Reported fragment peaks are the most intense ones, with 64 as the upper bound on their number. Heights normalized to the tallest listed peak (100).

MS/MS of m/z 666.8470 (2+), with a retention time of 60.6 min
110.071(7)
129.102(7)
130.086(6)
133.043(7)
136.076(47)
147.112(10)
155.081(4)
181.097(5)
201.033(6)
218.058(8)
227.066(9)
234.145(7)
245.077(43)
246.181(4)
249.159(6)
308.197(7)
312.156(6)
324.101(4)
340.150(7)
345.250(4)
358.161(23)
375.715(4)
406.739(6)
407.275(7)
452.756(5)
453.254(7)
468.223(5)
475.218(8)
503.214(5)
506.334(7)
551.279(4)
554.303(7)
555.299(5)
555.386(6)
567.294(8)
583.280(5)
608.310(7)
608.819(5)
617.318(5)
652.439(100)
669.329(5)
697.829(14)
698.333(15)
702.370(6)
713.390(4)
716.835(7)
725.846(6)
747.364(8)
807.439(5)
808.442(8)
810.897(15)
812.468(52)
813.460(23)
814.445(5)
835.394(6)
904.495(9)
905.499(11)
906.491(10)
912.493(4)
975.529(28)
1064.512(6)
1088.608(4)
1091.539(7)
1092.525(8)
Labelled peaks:
| m/z | ion |
|---|---|
| 147.11 | y1 |
| 246.18 | y2 |
| 345.25 | y3 |
| 555.39 | y5 |
| 652.44 | y6 |
| 812.47 | y7 |
| 406.74 | y7 2+ |
| 975.53 | y8 |
| 1088.61 | y9 |
| 245.08 | b2 |
| 358.16 | b3 |
| 129.10 | y1-H2O |
| 130.09 | y1-NH3 |
| 227.07 | b2-H2O |
| 340.15 | b3-H2O |
| 503.21 | b4-H2O |
| 308.20 | int(PPI) |
| 324.10 | int(YC(cam)) |
| 506.33 | int(PPIVV) |
| 133.04 | imm. C(cam) |
| 136.08 | imm. Y |
Match: EDLYC(cam)PPIVVK, 99%
Elemental formula: C61H97N13O18S
Error: -0.1 ppm
Share of listed intensity explained: 55%
Bonds covered: 8 of 10
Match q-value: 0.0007
Precursor neutral mass: 1331.679 Da
Order taken from the database: E1-D2, P7-I8

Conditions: Sample: Rattus norvegicus. Experimental condition: material: decellularized polycaprolactone fiber reinforced biotube. The protein sample was treated with trypsin for digestion. Recorded with HCD fragmentation (instrument: Orbitrap Fusion).